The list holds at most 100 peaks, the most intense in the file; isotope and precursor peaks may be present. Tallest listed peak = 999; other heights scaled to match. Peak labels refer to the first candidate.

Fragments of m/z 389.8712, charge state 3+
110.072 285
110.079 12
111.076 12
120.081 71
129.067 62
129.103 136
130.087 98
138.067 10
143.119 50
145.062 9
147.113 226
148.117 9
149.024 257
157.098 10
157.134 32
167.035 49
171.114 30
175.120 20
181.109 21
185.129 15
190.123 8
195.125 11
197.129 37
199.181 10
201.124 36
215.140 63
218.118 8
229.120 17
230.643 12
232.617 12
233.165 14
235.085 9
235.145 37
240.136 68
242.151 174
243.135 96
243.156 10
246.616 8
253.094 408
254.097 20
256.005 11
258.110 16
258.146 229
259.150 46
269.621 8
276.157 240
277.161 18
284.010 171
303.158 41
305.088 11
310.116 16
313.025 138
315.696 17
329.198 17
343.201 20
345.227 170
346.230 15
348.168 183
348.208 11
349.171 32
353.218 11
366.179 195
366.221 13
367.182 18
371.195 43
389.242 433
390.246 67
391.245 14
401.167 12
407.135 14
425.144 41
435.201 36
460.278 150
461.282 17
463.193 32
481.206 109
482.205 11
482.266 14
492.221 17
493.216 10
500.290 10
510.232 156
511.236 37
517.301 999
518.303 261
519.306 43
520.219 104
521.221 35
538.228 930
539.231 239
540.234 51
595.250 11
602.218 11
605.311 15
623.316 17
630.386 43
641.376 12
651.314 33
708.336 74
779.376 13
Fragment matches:
147.113: y(1)
276.157: y(2)
195.125: y(3)++
460.278: y(4)
230.643: y(4)++
517.301: y(5)
630.386: y(6)
315.696: y(6)++
253.094: b(2)
366.179: b(3)
481.206: b(4)
538.228: b(5)
269.621: b(5)++
651.314: b(6)
708.336: b(7)
779.376: b(8)
129.103: y(1)-H2O
130.087: y(1)-NH3
258.146: y(2)-H2O
235.085: b(2)-H2O
348.168: b(3)-H2O
463.193: b(4)-H2O
520.219: b(5)-H2O
510.232: a(5)
623.316: a(6)
129.067: internal GA
143.119: internal GL-CO
157.134: internal AL-CO
171.114: internal GL
185.129: internal AL
201.124: internal DL-CO
215.140: internal LE-CO
229.120: internal DL
242.151: internal LGA
243.135: internal LE
371.195: internal GALE
401.167: internal DLDG
110.072: Imm-H
111.076: Imm-H M+1
148.117: y(1) M+1
243.156: internal LGA M+1
254.097: b(2) M+1
259.150: y(2)-H2O M+1
277.161: y(2) M+1
349.171: b(3)-H2O M+1
367.182: b(3) M+1
461.282: y(4) M+1
482.205: b(4) M+1
511.236: a(5) M+1
518.303: y(5) M+1
519.306: y(5) M+2
521.221: b(5)-H2O M+1
539.231: b(5) M+1
540.234: b(5) M+2
Proposed peptide: HDLDGLGALEK, high
Modified residues: none
Bonds covered: 9 of 10
From protein: Amphoterin-induced protein 3 (AMIGO3, Q86WK7)
Protein positions: 127-137
Neutral mass: 1166.592 Da

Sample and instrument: Source species: Homo sapiens. Protein digestion was performed with trypsin. Note that fragmentation was by HCD.